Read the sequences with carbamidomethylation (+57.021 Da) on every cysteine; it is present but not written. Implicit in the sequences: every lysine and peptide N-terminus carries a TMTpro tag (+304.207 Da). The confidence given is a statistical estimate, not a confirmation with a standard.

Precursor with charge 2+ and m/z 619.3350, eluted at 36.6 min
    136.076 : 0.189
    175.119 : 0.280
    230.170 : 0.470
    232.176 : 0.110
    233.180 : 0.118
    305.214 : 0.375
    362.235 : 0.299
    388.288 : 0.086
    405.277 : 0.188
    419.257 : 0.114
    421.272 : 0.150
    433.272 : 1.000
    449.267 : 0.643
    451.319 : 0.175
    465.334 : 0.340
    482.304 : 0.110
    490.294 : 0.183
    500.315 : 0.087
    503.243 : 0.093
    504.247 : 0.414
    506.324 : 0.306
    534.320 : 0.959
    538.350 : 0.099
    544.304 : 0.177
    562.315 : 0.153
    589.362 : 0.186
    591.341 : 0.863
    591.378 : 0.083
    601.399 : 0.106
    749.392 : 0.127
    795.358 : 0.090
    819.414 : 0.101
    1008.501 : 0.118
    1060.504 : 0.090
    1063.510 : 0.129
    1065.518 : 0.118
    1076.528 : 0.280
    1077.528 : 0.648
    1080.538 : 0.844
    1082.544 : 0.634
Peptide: NGLCVNTR [high, 90%]
Formula: C44[13C]7H89N15[15N]2O16S; Precursor mass error: -1.2 ppm; Share of listed intensity explained: 10%; Bonds covered: 4 of 7; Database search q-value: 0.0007; From protein: Fibrillin-1 (FBN1, P35555); Protein positions: 923-930; Protein's organism: Homo sapiens; Neutral mass: 1236.655 Da
Marked peaks: y1 (175.119); whole tag (305.214); b1 (419.257); b3 (589.362); b4 (749.392); y7 (819.414)

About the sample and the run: Species sampled: Homo sapiens. The digesting enzyme was trypsin. Tandem mass spectra were obtained on Orbitrap Exploris 480 by means of HCD fragmentation.